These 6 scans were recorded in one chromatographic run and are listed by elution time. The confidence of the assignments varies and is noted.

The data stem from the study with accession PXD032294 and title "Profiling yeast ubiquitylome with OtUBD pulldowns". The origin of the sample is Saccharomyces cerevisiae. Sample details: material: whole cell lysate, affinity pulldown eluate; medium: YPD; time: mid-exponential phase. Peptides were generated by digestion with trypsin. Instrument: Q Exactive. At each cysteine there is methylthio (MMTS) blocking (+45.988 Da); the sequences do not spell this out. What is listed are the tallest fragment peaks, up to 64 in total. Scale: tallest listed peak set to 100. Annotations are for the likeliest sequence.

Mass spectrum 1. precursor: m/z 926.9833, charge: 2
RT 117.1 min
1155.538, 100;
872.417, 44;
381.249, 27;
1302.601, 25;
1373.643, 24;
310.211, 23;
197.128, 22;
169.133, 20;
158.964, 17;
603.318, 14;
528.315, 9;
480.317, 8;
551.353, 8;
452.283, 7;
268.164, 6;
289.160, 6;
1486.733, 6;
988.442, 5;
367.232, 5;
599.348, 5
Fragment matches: 289.160 y3 +GGR, 603.318 y6 +NTV, 872.417 y9 +GPN(deam), 1155.538 y12 +PAD, 1302.601 y13 +F, 1373.643 y14 +A, 1486.733 y15 +L, 268.164 b3 +VAP, 367.232 b4 +V, 480.317 b5 +L, 551.353 b6 +A, 169.133 PV-CO internal, 197.128 PV internal, 310.211 PVL internal, 381.249 APVL internal, 528.315 PVLAF internal
Ranking:
* VAPVLAFPADGPN(deam)NTVGGR	fairly high

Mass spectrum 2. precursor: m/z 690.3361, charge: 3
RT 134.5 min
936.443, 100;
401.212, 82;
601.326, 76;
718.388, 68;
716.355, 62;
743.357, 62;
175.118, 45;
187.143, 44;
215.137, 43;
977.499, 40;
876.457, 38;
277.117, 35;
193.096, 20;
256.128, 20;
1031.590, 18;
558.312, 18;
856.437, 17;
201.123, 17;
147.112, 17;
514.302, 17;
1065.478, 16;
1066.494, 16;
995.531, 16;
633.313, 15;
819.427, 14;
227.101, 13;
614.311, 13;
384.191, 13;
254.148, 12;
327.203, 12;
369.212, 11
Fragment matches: 175.118 y1 +R, 401.212 y3 +PE, 514.302 y4 +L, 601.326 y5 +S, 716.355 y6 +D, 936.443 y8 +GY, 1065.478 y9 +E, 256.128 b3 +SPA, 369.212 b4 +I, 614.311 b7 +SSA, 743.357 b8 +E, 856.437 b9 +L, 384.191 y3-NH3, 201.123 IS internal, 227.101 PE internal, 277.117 FE internal
Ranking:
* SPAISSAELFEGYDSLPER as its M+1 isotope	high

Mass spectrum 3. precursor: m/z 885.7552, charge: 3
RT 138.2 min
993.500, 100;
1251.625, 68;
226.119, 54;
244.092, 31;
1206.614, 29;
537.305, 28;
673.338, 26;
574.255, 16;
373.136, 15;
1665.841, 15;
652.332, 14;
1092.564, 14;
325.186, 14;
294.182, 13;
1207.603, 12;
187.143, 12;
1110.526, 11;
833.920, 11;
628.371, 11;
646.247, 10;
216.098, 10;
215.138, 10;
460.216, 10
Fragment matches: 294.182 y2 +FK, 537.305 y5 +GSV, 652.332 y6 +D, 993.500 y10, 1092.564 y11 +V, 1206.614 y12 +N, 1665.841 y16, 244.092 b2 +NE, 373.136 b3 +E, 646.247 b6-H2O, 216.098 a2, 226.119 PQ internal, 325.186 PQV internal, 460.216 PSFQ internal
Ranking:
* NEEFGSPQVPSFQNVGGQVDGSVFK as its M+2 isotope	medium
* NEEFGSPQVPSFQN(deam)VGGQVDGSVFK as its M+1 isotope	very low
The 1 Da shift has two readings: isotope or deamidation.

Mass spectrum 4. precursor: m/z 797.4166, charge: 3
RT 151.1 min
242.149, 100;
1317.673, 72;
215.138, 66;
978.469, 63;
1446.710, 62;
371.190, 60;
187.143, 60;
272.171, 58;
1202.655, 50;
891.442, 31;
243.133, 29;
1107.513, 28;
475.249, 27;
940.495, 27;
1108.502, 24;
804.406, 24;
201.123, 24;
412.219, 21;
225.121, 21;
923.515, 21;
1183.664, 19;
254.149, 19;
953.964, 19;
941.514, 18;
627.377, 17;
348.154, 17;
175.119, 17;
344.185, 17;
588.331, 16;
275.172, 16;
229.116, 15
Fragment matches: 175.119 y1 +R, 272.171 y2 +P, 627.377 y5 +EIL, 1202.655 y10, 1317.673 y11 +N(deam), 1446.710 y12 +E, 953.964 y16++, 242.149 b2 +LQ, 371.190 b3 +E, 225.121 b2-NH3, 215.138 EI-CO internal, 243.133 EI internal, 348.154 FAE internal
Ranking:
* LQEIFAEIEN(deam)GNFEKEILPR	fairly high

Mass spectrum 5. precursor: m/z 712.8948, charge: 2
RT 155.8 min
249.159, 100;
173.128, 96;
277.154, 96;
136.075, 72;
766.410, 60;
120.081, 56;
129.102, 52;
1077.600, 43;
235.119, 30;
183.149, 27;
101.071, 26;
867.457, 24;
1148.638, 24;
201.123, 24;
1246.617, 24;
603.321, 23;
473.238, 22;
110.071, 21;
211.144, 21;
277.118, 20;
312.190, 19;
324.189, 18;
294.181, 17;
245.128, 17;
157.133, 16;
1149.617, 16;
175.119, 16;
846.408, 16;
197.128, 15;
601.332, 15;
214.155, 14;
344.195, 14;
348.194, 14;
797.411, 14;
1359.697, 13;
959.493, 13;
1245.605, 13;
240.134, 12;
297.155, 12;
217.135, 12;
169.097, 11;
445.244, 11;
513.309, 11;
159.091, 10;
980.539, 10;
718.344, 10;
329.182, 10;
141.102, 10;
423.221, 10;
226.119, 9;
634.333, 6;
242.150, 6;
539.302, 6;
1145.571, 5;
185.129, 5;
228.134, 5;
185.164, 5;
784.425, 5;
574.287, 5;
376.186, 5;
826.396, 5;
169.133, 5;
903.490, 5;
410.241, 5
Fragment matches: 294.181 y2 +KF, 423.221 y3 +E, 766.410 y6 +PFV, 867.457 y7 +T, 980.539 y8 +L, 1077.600 y9 +P, 539.302 y9++, 1148.638 y10 +A, 277.154 b2 +IY, 348.194 b3 +A, 445.244 b4 +P, 903.490 b8, 249.159 a2, 141.102 AP-CO internal, 169.097 AP internal, 183.149 PL-CO internal, 211.144 PL internal, 217.135 PF-CO internal, 245.128 PF internal, 312.190 PLT internal, 344.195 PFV internal, 376.186 FVE internal, 473.238 PFVE internal, 601.332 PFVEK internal, 120.081 imm. F, 136.075 imm. Y
Ranking:
* IYAPLTPFVEKF	high

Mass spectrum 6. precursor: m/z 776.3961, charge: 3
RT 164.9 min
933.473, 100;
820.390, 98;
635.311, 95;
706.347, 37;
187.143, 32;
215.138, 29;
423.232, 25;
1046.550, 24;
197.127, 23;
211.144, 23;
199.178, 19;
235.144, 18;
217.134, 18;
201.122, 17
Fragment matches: 423.232 y3 +FTR, 635.311 y5 +PD, 706.347 y6 +A, 820.390 y7 +N, 933.473 y8 +L, 1046.550 y9 +I, 187.143 TL-CO internal, 197.127 TL-H2O internal, 215.138 TL internal
Ranking:
* AIM(ox)SALDNFSTLILNAPDFTR as its M+1 isotope	fairly high